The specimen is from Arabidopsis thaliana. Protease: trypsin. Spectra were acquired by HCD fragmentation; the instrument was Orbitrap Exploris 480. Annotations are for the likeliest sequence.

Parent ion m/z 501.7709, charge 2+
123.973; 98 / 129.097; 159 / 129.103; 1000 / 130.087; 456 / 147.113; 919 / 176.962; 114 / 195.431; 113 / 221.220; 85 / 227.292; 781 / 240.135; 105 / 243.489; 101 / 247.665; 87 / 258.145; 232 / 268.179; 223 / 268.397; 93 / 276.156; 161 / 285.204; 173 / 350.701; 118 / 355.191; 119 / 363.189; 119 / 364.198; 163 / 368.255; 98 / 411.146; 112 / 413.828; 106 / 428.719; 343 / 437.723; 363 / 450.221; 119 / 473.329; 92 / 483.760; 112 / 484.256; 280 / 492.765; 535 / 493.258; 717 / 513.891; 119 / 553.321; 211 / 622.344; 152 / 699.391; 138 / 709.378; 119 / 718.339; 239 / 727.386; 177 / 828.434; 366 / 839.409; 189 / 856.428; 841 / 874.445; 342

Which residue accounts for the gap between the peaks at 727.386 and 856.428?
Observed difference: 129.042. Matching residue: glutamate (E). Residue mass: 129.043.

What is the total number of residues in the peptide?
The peptide is 9 residues long.

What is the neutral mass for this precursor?
The expression (m/z − 1.00728) × 2 evaluates to 1001.527 Da.

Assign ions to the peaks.
129.10 -> y1-H2O, 130.09 -> y1-NH3, 147.11 -> y1, 258.15 -> y2-H2O, 268.18 -> b2-NH3, 276.16 -> y2, 285.20 -> b2, 355.19 -> b7-H2O(2+), 363.19 -> y3, 364.20 -> b7(2+), 428.72 -> b8(2+), 437.72 -> y8(2+), 450.22 -> y4, 492.77 -> parent-H2O(2+), 493.26 -> parent-NH3(2+), 553.32 -> b5, 622.34 -> b6-H2O, 699.39 -> a7, 709.38 -> b7-H2O, 718.34 -> y7, 727.39 -> b7, 828.43 -> a8, 839.41 -> b8-NH3, 856.43 -> b8, 874.45 -> y8

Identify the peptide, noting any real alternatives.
{"KRGPNSSEK": "99%"}

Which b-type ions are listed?
b2, b5, b7 and b8.

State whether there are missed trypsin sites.
2 found, after K1 and R2.